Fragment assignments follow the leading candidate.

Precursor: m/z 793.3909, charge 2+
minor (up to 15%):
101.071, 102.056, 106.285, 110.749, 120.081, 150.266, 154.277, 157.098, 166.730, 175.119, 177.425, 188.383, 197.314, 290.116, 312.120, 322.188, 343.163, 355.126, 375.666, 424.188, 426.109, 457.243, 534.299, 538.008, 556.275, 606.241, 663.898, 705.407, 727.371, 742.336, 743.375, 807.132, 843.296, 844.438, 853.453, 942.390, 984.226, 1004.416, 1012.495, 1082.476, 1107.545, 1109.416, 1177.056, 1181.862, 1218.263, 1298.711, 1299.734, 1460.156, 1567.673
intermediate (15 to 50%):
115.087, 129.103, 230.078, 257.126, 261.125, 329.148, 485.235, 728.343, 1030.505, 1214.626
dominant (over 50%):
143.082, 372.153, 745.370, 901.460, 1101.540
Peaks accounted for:
immonium E	102.06
a1	115.09
immonium F	120.08
internal GV-CO	129.10
b1	143.08
internal GV	157.10
y1	175.12
internal ND	230.08
b2	257.13
internal PY	261.13
y2	322.19
internal NDL	343.16
b3-NH3	355.13
b3	372.15
internal PYY	424.19
a4	457.24
b4	485.24
b5	556.28
y5-NH3	728.34
b7	742.34
y5	745.37
y6	844.44
y7	901.46
y8-H2O	1012.50
y8	1030.51
y10	1214.63
Potential peptides:
1) (+43.01)-VNDLAEGVPYYFR	99%
Mods: carbamylation on the N-terminus; Molecular formula: C73H104N18O22; Theoretical neutral mass: 1584.7573 Da; Explained intensity: 70%; Protein's organism: Homo sapiens

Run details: Organism of origin: Homo sapiens. Recorded for this sample: clinical group: histologically normal; time: adult; material: heart; extract: basic reversed-phase peptide fractionation; method: basic reversed-phase fractionation, LTQ Orbitrap Velos; fraction: 23. Proteolytic enzyme: trypsin. Fragmentation type: HCD.